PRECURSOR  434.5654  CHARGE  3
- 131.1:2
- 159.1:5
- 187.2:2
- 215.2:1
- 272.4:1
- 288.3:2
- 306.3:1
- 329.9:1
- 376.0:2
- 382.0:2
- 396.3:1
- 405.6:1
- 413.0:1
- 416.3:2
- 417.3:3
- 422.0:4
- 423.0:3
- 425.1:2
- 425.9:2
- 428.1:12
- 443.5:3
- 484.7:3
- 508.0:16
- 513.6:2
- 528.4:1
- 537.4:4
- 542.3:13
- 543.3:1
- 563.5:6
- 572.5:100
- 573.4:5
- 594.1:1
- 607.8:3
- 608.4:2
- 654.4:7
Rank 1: SAEENLDIVRR [99%]
Formula: C53H92N18O20; Error: +0.6 ppm; Matched intensity: 63%; Bonds covered: 4 of 10; Protein: Complex 1 LYR protein domain-containing protein (A0A8W8K7J8); Protein positions: 56-66; Neutral mass: 1300.674 Da
Peaks accounted for: a2 at 131.1, b2 at 159.1, b4 at 417.3, y7++ at 443.5, y8++ at 508.0, y9-H2O++ at 563.5, y9++ at 572.5, y10++ at 607.8

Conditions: Sampled organism(s): Magallana gigas. Experimental condition: material: gill mitochondria; extract: phosphoprotein-enriched mitochondrial proteins. Proteolytic enzyme: trypsin. Fragments were measured at unit resolution, so match them within 0.5 m/z.